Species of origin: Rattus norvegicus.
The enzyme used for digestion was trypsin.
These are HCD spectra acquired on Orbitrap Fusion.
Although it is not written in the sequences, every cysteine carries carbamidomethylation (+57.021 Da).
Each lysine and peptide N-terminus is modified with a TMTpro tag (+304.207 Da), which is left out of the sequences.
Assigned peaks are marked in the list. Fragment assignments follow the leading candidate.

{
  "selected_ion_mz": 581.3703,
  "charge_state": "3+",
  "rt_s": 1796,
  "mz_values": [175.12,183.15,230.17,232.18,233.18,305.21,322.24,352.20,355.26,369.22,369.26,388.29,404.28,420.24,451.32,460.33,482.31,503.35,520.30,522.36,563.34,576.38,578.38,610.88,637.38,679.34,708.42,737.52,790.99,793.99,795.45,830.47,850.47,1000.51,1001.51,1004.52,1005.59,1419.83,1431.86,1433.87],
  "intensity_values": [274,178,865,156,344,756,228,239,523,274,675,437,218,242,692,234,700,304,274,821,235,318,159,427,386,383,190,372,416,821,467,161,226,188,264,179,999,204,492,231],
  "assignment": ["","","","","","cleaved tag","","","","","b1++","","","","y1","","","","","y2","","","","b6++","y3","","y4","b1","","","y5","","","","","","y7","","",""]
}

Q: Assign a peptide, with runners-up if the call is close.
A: KPISADAK
Confidence: confident

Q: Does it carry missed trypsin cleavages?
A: Zero.